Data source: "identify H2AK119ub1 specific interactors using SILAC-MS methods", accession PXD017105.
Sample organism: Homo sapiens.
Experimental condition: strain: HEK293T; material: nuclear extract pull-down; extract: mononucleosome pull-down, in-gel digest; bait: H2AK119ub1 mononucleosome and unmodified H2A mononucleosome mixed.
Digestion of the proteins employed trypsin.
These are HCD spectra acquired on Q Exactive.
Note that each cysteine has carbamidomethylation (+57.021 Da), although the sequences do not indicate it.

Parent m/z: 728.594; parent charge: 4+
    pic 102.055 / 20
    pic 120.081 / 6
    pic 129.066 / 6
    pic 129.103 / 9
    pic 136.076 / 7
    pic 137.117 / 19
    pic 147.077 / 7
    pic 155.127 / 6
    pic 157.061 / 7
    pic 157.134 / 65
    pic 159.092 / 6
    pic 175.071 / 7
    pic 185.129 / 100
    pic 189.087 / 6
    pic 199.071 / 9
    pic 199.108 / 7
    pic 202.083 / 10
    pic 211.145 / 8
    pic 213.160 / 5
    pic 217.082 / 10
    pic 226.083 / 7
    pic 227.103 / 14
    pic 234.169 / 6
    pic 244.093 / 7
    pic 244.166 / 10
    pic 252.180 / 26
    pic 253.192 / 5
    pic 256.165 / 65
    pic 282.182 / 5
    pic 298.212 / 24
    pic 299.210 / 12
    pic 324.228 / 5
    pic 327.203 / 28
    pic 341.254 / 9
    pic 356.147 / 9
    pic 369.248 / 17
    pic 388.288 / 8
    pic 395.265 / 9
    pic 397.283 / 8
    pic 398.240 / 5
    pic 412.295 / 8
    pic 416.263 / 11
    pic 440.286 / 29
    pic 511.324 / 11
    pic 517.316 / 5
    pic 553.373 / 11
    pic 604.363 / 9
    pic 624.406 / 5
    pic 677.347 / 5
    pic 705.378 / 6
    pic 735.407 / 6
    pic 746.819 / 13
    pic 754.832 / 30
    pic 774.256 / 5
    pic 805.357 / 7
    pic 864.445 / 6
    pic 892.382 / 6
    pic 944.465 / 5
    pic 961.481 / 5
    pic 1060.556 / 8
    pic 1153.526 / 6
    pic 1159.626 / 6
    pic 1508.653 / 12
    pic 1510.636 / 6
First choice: LAALALASSENSSSTPEECEEMSEK(+8)PK(+8) (confident)
Calculated mass: 2910.3445 Da | Intensity explained: 77% | Cleavages seen: 16 of 26 | Protein: Nucleolar protein 56 (NOP56, O00567) | Position in protein: 454-480 | Measured neutral mass: 2910.347 Da | Order not shown by the fragments: L1-A2, S8-S12, P16-E18, C19-E20, S23-E24
Explained peaks: 102.055 is immonium E, 137.117 is y1-H2O, 147.077 is internal-SS-CO, 155.127 is y1, 157.061 is internal-SS-H2O, 157.134 is a2, 175.071 is internal-SS, 185.129 is b2, 189.087 is internal-ST, 199.071 is internal-SE-H2O, 199.108 is internal-TP, 202.083 is internal-NS, 217.082 is internal-SE, 226.083 is internal-EN-H2O, 227.103 is internal-PE, 234.169 is y2-H2O, 244.093 is internal-EN, 252.180 is y2, 256.165 is b3, 298.212 is internal-LAL, 327.203 is internal-AALA, 341.254 is a4, 356.147 is internal-PEE, 369.248 is b4, 388.288 is y3, 412.295 is a5, 440.286 is b5, 553.373 is b6, 604.363 is y5, 624.406 is b7, 735.407 is y6, 754.832 is y12^2, 774.256 is internal-PEECEE, 805.357 is y13^2, 864.445 is y7, 892.382 is y15^2, 1153.526 is y9, 1508.653 is y12